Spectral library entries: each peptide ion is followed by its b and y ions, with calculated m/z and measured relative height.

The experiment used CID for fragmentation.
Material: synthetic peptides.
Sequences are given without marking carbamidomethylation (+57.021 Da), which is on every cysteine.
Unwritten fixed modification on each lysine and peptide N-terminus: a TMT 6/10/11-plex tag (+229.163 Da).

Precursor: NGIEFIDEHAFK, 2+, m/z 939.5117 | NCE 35
344.213	9	b1
376.276	22	y1
401.235	14	b2
514.319	18	b3
523.344	34	y2
594.381	31	y3
642.825	6	b9++
643.361	41	b4
678.343	5	b10++
731.440	40	y4
751.878	2	b11++
767.909	3	y11++
790.430	30	b5
860.483	91	y5
903.514	23	b6
975.510	33	y6
1018.541	100	b7
1088.594	19	y7
1147.583	35	b8
1235.662	29	y8
1284.642	19	b9
1355.679	15	b10
1364.705	20	y9
1477.789	2	y10
1502.748	11	b11
1534.810	7	y11

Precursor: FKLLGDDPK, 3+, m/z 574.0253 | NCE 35
367.752	7	b2++
376.276	5	y1
377.239	2	b1
424.294	15	b3++
473.328	84	y2
480.836	22	b4++
509.347	3	b5++
566.860	11	b6++
588.355	9	y3
624.374	100	b7++
672.900	3	b8++
760.404	6	y5
873.488	2	y6
1247.740	4	b7

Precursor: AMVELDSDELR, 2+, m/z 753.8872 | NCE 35
288.203	32	y2
301.207	15	b1
417.246	38	y3
432.248	17	b2
531.316	21	b3
532.273	6	y4
603.787	68	y10++
619.305	92	y5
660.359	37	b4
734.332	9	y6
773.443	19	b5
847.416	19	y7
888.470	100	b6
975.502	6	b7
976.458	22	y8
1075.527	15	y9
1090.529	62	b8
1206.567	17	y10
1219.571	41	b9
1332.655	13	b10

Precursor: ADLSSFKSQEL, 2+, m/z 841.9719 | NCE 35
301.207	5	b1
416.234	50	b2
417.250	10	y5++
529.318	14	b3
604.358	24	b7++
616.350	7	b4
634.358	5	y9++
647.874	17	b8++
703.382	12	b5
711.903	38	b9++
776.425	100	b10++
850.451	2	b6
980.561	7	y6
1067.593	10	y7
1154.625	14	y8
1267.710	29	y9
1382.736	10	y10

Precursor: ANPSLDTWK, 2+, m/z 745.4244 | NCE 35
301.207	17	b1
376.276	25	y1
415.250	37	b2
512.303	2	b3
538.303	1	y7++
562.355	15	y2
599.335	8	b4
663.403	100	y3
712.419	18	b5
778.430	18	y4
827.446	97	b6
891.514	8	y5
928.494	11	b7
978.546	5	y6
1075.599	62	y7
1114.573	9	b8
1189.641	26	y8

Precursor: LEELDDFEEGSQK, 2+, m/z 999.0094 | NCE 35
343.254	10	b1
376.276	16	y1
472.297	23	b2
504.334	8	y2
591.366	8	y3
601.339	36	b3
648.388	44	y4
714.424	19	b4
777.430	30	y5
829.450	86	b5
906.473	17	y6
944.477	100	b6
1053.541	83	y7
1091.546	14	b7
1168.568	66	y8
1220.588	24	b8
1283.595	25	y9
1349.631	26	b9
1396.679	19	y10
1406.652	6	b10
1493.684	6	b11
1525.722	14	y11
1621.743	8	b12
1654.765	12	y12